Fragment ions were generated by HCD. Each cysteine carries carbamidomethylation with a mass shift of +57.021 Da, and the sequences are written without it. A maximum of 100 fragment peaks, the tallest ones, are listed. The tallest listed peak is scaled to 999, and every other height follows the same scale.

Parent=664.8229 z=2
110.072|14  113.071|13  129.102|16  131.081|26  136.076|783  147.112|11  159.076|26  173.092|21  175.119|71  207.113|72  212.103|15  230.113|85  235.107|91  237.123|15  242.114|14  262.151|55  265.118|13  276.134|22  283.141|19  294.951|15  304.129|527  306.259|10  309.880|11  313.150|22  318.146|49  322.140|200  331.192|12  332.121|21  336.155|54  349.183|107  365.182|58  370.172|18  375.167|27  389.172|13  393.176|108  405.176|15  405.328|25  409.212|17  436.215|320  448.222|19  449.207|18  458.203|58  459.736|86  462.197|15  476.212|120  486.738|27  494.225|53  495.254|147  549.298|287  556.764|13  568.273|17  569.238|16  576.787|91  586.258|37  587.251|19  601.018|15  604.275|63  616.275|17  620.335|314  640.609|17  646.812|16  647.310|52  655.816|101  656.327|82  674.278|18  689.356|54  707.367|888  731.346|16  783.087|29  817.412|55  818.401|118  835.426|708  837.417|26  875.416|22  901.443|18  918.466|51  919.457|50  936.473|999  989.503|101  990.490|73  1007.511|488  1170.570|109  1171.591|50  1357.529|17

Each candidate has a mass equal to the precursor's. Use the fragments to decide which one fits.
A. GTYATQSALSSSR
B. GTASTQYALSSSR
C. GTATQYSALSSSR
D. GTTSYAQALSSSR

Result: A, GTYATQSALSSSR. Matched b and y ions per candidate: 15 for A, 9 for B, 10 for C and 8 for D.

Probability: 0.99
Explained peaks: 131.081 = a2; 136.076 = immonium Y; 159.076 = b2; 173.092 = internal AT; 175.119 = y1; 207.113 = internal YA-CO; 212.103 = internal TQ-H2O; 230.113 = internal TQ; 235.107 = internal YA; 237.123 = internal TY-CO; 262.151 = y2; 265.118 = internal TY; 304.129 = b3-H2O; 318.146 = internal TYA-H2O; 322.140 = b3; 336.155 = internal TYA; 349.183 = y3; 365.182 = a4; 375.167 = b4-H2O; 393.176 = b4; 409.212 = y8-H2O^2; 436.215 = y4; 459.736 = y9-H2O^2; 476.212 = b5-H2O; 494.225 = b5; 495.254 = y10-H2O^2; 549.298 = y5; 576.787 = y11-H2O^2; 604.275 = b6-H2O; 620.335 = y6; 655.816 = p-H2O^2; 689.356 = y7-H2O; 707.367 = y7; 817.412 = y8-H2O; 818.401 = y8-NH3; 835.426 = y8; 875.416 = b9-H2O; 918.466 = y9-H2O; 936.473 = y9; 989.503 = y10-H2O; 990.490 = y10-NH3; 1007.511 = y10; 1170.570 = y11